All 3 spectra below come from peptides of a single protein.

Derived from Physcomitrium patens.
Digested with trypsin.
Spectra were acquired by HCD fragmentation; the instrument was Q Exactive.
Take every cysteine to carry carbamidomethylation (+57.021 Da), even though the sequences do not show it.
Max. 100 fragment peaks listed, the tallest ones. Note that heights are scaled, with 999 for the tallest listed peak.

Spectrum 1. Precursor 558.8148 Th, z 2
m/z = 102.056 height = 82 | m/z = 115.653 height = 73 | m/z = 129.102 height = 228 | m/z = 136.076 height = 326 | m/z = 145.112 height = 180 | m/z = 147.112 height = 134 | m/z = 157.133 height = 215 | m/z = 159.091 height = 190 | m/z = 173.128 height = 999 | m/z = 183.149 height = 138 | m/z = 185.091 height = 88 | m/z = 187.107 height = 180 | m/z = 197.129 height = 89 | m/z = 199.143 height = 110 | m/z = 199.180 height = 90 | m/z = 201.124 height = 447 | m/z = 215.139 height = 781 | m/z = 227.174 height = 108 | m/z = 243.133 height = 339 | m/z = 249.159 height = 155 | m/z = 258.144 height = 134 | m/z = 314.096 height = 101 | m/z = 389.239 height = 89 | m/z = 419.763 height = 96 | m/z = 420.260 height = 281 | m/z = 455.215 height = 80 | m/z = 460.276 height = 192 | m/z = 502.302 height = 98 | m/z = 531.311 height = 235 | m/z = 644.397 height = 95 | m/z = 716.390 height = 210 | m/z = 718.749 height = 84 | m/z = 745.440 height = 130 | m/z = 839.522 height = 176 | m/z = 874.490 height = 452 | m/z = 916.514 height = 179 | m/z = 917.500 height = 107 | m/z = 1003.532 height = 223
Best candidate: LEETIAALEK
Posterior probability: 90%
Ion assignments: 147.112 (y1), 389.239 (y3), 460.276 (y4), 531.311 (y5), 644.397 (y6), 745.440 (y7), 874.490 (y8), 1003.532 (y9), 243.133 (b2), 129.102 (y1-H2O), 258.144 (y2-H2O), 455.215 (b4-H2O), 215.139 (a2), 102.056 (E immonium)

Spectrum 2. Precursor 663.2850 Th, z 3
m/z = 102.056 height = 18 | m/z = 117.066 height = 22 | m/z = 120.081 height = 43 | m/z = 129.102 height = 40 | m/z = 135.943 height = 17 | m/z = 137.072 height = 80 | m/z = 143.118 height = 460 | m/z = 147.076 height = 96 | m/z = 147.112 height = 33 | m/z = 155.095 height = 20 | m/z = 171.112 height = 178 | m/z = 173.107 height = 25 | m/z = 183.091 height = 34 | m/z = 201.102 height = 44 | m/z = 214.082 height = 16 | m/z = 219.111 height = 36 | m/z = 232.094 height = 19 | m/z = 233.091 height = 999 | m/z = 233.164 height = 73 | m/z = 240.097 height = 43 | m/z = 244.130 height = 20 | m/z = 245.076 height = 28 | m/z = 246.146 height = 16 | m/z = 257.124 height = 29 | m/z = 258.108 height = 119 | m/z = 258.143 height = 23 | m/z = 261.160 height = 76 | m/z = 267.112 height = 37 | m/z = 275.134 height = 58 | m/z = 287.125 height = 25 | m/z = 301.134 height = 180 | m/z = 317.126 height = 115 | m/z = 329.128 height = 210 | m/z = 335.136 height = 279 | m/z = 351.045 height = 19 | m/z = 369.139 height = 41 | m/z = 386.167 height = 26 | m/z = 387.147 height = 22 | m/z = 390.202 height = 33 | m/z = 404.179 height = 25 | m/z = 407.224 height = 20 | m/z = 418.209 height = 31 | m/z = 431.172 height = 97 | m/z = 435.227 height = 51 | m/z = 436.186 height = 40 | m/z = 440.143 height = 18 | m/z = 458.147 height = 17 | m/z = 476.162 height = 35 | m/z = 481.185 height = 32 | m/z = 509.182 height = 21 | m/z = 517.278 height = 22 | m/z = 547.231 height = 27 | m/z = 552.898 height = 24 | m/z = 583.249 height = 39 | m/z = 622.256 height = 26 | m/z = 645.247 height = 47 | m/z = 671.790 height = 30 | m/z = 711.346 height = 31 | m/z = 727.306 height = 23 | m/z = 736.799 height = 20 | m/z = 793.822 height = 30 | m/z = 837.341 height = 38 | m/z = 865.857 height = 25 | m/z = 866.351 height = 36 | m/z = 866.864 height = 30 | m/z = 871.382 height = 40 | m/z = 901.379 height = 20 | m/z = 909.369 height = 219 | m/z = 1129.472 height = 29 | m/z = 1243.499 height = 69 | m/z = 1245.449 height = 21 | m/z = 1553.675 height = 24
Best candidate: AVSGSDEVDEQCKFCEK
Posterior probability: 99%
Ion assignments: 147.112 (y1), 436.186 (y3), 583.249 (y4), 711.346 (y5), 871.382 (y6), 1243.499 (y9), 622.256 (y9++), 671.790 (y10++), 793.822 (y12++), 837.341 (y13++), 865.857 (y14++), 909.369 (y15++), 171.112 (b2), 258.143 (b3), 129.102 (y1-H2O), 727.306 (y11-H2O++), 143.118 (a2), 214.082 (int(SGS-H2O)), 232.094 (int(SGS)), 244.130 (int(VSG)), 102.056 (E immonium), 120.081 (F immonium), 866.351 (y14++ 13C)

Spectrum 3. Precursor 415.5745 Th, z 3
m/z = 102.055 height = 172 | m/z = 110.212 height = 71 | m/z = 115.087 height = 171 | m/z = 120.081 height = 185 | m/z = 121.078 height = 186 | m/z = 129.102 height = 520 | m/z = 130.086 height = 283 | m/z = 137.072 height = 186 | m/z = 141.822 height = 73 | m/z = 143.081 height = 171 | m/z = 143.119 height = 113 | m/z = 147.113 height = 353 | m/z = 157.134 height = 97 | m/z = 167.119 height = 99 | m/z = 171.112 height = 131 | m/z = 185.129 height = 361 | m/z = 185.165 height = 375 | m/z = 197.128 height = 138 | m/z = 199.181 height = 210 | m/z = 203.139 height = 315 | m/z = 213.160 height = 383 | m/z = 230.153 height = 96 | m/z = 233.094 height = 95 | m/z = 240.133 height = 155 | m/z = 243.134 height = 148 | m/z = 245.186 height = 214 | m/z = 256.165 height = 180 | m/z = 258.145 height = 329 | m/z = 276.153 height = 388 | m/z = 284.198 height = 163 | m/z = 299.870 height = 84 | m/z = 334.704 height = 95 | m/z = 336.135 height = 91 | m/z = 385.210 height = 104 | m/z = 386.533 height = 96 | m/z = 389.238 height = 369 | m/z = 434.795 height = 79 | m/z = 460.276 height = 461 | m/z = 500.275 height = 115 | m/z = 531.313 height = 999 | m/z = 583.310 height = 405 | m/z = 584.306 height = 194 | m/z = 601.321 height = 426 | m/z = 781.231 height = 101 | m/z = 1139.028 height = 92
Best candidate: KLEETIAALEK
Posterior probability: 99%
Ion assignments: 147.113 (y1), 276.153 (y2), 389.238 (y3), 460.276 (y4), 531.313 (y5), 500.275 (b4), 601.321 (b5), 129.102 (y1-H2O), 130.086 (y1-NH3), 258.145 (y2-H2O), 583.310 (b5-H2O), 115.087 (int(AA-CO)), 143.081 (int(AA)), 157.134 (int(IA-CO)), 185.129 (int(IA)), 243.134 (int(LE)), 256.165 (int(IAA)), 385.210 (int(AALE)), 102.055 (E immonium)

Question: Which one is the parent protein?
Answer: Carbonic anhydrase (LOC112286940, A0A7I4BP56).

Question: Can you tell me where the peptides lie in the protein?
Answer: KLEETIAALEK (68-78), LEETIAALEK (69-78), AVSGSDEVDEQCKFCEK (227-243).

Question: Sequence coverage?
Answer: The protein has 297 residues and they cover 28 of them (9%).